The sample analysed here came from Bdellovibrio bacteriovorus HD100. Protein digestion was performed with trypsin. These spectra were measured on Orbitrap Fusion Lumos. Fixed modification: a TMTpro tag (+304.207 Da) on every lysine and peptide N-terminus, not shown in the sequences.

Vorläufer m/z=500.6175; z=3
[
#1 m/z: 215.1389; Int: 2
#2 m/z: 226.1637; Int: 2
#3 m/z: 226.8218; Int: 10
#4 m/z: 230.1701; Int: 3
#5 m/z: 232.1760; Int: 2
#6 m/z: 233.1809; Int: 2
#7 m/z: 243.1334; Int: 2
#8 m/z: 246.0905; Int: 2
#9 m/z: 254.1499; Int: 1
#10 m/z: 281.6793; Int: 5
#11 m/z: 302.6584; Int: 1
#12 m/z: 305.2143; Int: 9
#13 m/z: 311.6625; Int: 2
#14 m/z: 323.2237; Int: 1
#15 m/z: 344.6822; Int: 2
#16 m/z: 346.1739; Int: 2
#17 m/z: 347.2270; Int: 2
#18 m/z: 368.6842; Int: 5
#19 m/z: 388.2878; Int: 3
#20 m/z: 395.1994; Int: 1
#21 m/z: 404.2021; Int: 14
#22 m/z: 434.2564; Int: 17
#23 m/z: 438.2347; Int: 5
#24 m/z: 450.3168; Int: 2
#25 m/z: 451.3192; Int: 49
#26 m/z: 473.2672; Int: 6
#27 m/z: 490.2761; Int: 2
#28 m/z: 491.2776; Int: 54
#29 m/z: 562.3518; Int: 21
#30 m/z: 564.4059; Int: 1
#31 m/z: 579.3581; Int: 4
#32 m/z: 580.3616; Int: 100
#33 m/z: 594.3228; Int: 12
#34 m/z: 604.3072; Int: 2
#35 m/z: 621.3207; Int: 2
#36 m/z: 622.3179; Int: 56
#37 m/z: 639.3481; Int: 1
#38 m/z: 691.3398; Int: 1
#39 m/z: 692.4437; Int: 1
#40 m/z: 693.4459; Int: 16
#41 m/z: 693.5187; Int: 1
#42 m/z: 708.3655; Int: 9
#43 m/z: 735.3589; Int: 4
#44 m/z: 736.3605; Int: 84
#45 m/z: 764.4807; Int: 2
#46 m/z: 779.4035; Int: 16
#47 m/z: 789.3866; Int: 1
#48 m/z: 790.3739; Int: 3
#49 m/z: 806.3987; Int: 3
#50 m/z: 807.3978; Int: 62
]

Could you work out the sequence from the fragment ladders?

Precursor: m/z 500.6175; charge: 3+; neutral mass: 1498.831 Da.

We read the y series from the C-terminus, starting from water plus a proton (19.018):
y1 451.3192: +432.3014 = K(+304.21)
y2 580.3616: +129.0424 = E
y3 693.4459: +113.0843 = L/I
y4 764.4807: +71.0348 = A
From the last y ion to the whole peptide (MH+): 735.36 = a gap that this step does not resolve

b series (read from the N-terminus; start 1.007, a proton):
b1 434.2564: +433.2491 = E with the terminal +304.21
b2 491.2776: +57.0212 = G
b3 622.3179: +131.0403 = M
b4 736.3605: +114.0426 = N
b5 807.3978: +71.0373 = A
Interval from the last b ion to the full peptide (MH+ less H2O): 674.43 = a gap that this step does not resolve

With a calculated mass of 1498.831 Da, EGMNAIEK is the matched peptide. The ladders do not distinguish L from I.

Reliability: near certain
Ion assignments:
580.3616,y2
736.3605,b4
807.3978,b5
622.3179,b3
491.2776,b2
451.3192,y1
562.3518,y2-H2O
434.2564,b1
779.4035,a5
693.4459,y3
594.3228,a3
708.3655,a4
305.2143,whole tag
473.2672,b2-H2O
281.6793,y2-H2O^2
790.3739,b5-NH3
604.3072,b3-H2O
215.1389,internal IE-CO
246.0905,internal MN
764.4807,y4
243.1334,internal IE
226.1637,y1^2
347.2270,y3^2
789.3866,b5-H2O